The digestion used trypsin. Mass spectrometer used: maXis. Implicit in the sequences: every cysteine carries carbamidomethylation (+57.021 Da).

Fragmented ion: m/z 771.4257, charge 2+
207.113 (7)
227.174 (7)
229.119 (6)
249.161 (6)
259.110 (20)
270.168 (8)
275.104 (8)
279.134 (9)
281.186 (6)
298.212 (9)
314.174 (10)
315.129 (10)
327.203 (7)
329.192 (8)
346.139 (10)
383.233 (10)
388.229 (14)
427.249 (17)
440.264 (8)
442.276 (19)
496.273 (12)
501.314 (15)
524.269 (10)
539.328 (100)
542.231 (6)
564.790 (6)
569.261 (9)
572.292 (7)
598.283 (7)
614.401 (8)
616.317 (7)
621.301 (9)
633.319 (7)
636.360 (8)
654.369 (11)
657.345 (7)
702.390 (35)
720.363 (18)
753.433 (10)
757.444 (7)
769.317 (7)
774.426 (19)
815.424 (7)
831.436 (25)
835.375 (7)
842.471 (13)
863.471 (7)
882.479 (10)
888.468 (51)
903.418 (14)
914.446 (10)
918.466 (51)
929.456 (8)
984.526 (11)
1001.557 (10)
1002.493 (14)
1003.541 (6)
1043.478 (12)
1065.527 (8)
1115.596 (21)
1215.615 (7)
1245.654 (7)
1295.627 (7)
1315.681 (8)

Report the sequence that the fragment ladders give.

The precursor is at m/z 771.4257, its charge is 2+, and its neutral mass is 1540.837 Da.

y series (read from the C-terminus; start 19.018, water plus a proton):
y ion 388.229: +369.211 = residues left unassigned
y ion 501.314: +113.085 = L/I
y ion 614.401: +113.087 = L/I
y ion 774.426: +160.025 = C(+57.02)
y ion 888.468: +114.042 = N
y ion 1001.557: +113.089 = L/I
y ion 1115.596: +114.039 = N
y ion 1315.681: +200.085 = maybe A + E; order not shown
How far from the last y ion to MH+? 226.16 = possibly L/I + L/I

b ladder as read from the N-terminus, with a proton (1.007) as the base:
b2 227.174: +226.167 = possibly L/I + L/I
b3 298.212: +71.038 = A
b4 427.249: +129.037 = E

Reading, N- to C-terminus: {226.167}AENLNCLL{369.211} (unresolved stretches are given as masses). Any L could be I.

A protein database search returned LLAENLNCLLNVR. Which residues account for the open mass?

226.167 Da is LL, whose residues add up to 226.168.
369.211 Da is NVR, whose residues add up to 369.212.
The whole peptide comes to 1540.840 Da, against 1540.837 measured.

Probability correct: 99%
Ions assigned: 388.229 = y3+; 501.314 = y4+; 614.401 = y5+; 774.426 = y6+; 888.468 = y7+; 1001.557 = y8+; 1115.596 = y9+; 1315.681 = y11+; 227.174 = b2+; 298.212 = b3+; 427.249 = b4+; 984.526 = y8-NH3+; 524.269 = b5-NH3+; 636.360 = b6-H2O+; 315.129 = AEN internal; 327.203 = LNV internal